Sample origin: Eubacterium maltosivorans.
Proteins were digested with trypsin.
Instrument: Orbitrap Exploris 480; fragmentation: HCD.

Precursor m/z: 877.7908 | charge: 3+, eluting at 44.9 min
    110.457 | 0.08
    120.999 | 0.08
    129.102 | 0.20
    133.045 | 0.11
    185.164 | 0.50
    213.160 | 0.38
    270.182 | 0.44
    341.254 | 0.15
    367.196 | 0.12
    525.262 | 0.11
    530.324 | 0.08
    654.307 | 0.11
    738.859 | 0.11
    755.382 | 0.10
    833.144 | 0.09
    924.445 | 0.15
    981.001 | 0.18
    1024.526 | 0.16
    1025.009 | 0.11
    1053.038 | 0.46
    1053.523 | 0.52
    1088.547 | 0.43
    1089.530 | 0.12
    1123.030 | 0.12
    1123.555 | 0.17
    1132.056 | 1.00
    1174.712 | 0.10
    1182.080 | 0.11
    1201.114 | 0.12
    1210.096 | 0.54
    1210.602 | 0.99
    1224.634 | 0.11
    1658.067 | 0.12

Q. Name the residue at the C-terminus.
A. K = lysine.

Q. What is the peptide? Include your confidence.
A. VLGVSAGSIEELHDTVEKIEASGYK (prob. 99%)

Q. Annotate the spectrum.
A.
129.10	y1-H2O
185.16	a2
213.16	b2
270.18	b3
367.20	y3
525.26	y5
654.31	y6
738.86	y13++
924.45	y16++
981.00	y17++
1024.53	y9
1053.04	y19++
1088.55	y20++
1123.03	y21-H2O++
1123.56	y21-NH3++
1132.06	y21++
1201.11	y23-H2O++
1210.10	y23++
1210.60	y23++ 13C
1224.63	y11

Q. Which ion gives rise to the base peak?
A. The annotation at m/z 1132.056 is y21++, which stands for the last 21 residues (SAGSIEELHDTVEKIEASGYK), charge 2+.

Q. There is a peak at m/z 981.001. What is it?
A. m/z 981.001 is assigned as y17++, that is, the last 17 residues (IEELHDTVEKIEASGYK), charge 2+.